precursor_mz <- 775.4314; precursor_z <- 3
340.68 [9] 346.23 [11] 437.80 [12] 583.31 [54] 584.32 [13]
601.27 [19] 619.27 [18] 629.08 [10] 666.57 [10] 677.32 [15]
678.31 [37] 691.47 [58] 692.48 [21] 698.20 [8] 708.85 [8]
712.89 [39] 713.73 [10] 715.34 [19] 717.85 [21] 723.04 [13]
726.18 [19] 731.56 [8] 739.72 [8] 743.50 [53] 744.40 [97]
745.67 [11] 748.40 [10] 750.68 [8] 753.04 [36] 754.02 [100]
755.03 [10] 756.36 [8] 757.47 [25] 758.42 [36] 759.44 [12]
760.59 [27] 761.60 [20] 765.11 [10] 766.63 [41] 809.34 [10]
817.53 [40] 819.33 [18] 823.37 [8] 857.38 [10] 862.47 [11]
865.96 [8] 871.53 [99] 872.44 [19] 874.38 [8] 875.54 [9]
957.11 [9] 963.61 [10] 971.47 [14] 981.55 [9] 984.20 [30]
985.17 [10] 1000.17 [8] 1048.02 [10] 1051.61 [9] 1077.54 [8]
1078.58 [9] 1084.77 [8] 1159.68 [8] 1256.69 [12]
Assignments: {"y(7)": 691.47, "y(7)^2+": 346.23, "y(8) +Q": 819.33, "y(12)": 1159.68, "y(13) +P": 1256.69, "y(13)^2+": 629.08, "y(14)^2+ +P": 677.32, "y(15)^2+ +P": 726.18, "y(17)^2+ +PP": 823.37, "y(18)^2+ +P": 871.53, "y(20)^2+ +PQ": 984.20, "b(3) +(tmt)-QPQ": 583.31, "b(6) +PPP": 874.38, "b(7) +P": 971.47, "b(12)^2+": 717.85, "b(14)^2+ +AQ": 817.53, "b(15)^2+ +P": 865.96, "b(8)-NH3": 1051.61, "b(12)-H2O^2+": 708.85, "b(13)-H2O^2+": 744.40, "b(3) M+1": 584.32, "y(7) M+1": 692.48}
Top hit: (tmt)-QPQPPPPPPPATAQPPPGAPR
ID confidence: 90%
Modifications: a TMT 6/10/11-plex tag on the N-terminus
Precursor mass error: +3.6 ppm
Matched intensity: 43%
Measured neutral mass: 2323.272 Da

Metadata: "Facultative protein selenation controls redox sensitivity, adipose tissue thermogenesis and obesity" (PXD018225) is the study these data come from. The sample was prepared from Mus musculus. Enzymatic digestion was performed using trypsin. Spectra from LTQ Orbitrap Velos, fragmentation method CID. Fragment masses are of low resolution, good to about 0.5 m/z.